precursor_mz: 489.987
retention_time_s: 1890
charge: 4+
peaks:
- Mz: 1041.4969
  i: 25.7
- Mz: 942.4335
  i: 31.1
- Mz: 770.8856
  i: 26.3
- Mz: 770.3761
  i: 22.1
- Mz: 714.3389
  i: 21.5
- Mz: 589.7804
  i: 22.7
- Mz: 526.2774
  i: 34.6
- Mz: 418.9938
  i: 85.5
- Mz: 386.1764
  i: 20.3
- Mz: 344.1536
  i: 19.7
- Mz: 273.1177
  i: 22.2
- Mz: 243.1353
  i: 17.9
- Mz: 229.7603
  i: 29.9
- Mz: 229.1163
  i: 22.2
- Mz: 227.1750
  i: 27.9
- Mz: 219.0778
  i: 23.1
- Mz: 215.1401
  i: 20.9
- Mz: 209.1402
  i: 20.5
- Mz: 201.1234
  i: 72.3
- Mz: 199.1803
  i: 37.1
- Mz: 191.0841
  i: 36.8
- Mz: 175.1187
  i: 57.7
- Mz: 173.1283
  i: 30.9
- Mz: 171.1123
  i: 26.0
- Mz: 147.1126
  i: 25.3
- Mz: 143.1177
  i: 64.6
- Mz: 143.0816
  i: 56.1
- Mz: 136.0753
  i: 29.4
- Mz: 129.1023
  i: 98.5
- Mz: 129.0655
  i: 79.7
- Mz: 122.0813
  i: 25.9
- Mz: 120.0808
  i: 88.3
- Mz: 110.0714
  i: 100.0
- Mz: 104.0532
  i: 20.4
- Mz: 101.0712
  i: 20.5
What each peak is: Imm-H = 110.0714; Imm-F = 120.0808; b_2 = 129.0655; y_1 = 175.1187; y_4 = 526.2774; y_8 = 942.4335; y_9 = 1041.4969; y_10(2+) = 589.7804; y_2-17 = 273.1177; y_13(2+) = 770.3761; a_2 = 101.0712; Imm-M = 104.0532
Top candidate: AGASMITFHVEASEHVDR (0.90)
Modified residues: none; Chemical formula: C83H129N25O28S; Intensity explained: 39%; Bonds covered: 7 of 17; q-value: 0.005; From protein: Ribulose-phosphate 3-epimerase (rpe, Q9KNV5); Residues: 96-113; Organism: Vibrio cholerae; Stretches of unproven order: A1-G2, A3-M5, I6-F8, E11-E14, H15-D17

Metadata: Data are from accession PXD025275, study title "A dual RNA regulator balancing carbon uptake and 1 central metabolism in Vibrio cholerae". Species sampled: Vibrio cholerae O1 biovar El Tor str. N16961. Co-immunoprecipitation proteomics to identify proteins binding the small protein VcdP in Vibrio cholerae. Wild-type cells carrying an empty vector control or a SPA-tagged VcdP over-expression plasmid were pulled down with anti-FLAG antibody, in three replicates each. Sample conditions: material: cell lysate immunoprecipitate; genotype: wild type with SPA-tagged vcdP over-expression plasmid; treatment: anti-FLAG pull-down; medium: LB; time: mid-log phase. Peptides were produced with trypsin as the protease. Fragment spectra were generated by HCD and measured on Q Exactive Plus.